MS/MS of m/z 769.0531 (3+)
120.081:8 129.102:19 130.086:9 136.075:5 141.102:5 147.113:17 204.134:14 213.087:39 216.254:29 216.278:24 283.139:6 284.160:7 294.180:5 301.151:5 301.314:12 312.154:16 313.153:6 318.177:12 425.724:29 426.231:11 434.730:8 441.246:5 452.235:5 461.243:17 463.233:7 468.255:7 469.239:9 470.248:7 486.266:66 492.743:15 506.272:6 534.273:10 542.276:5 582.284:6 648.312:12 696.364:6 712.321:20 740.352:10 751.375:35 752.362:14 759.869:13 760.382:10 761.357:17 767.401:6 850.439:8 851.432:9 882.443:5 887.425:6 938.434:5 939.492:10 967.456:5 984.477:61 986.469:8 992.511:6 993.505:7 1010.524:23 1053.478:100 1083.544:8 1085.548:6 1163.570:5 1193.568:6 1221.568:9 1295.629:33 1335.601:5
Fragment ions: 984.477 y9; 1295.629 y12; 425.724 b9-H2O++; 1010.524 b11; 129.102 y1-H2O; 147.113 y1; 461.243 b10-H2O++; 761.357 y15-NH3++; 312.154 internal-PDV; 492.743 y9++; 648.312 y12++; 939.492 b10; 740.352 y7; 130.086 y1-NH3; 851.432 b9-NH3; 1083.544 y10; 850.439 b9-H2O; 434.730 b9++; 120.081 imm. F; 470.248 b10++; 993.505 b11-NH3; 696.364 b7; 887.425 y8; 992.511 b11-H2O; 767.401 b8; 441.246 b4; 967.456 y9-NH3; 294.180 y2; 542.276 y10++
Suggested sequence: KPNTPSAATAAPDVPFNSTGSFK
Assignment confidence: secure
Modified residues: none | Calculated monoisotopic mass: 2304.1386 Da | Cleavages seen: 12 of 22 | Source protein: Stonin-2 (Ston2, Q8BZ60) | Residues whose order the peaks leave open: K1-T4, P5-A7, P12-D13, N17-S21
Probable co-eluting peptide: LWGDRYFDPANGK (2+), giving 204.134 y2; 318.177 y3; 486.266 y5; 1053.478 b8; 1221.568 b10; 1335.601 b11

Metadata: Source species: Mus musculus. The protease here was trypsin. Spectra were recorded on Q Exactive HF using HCD fragmentation.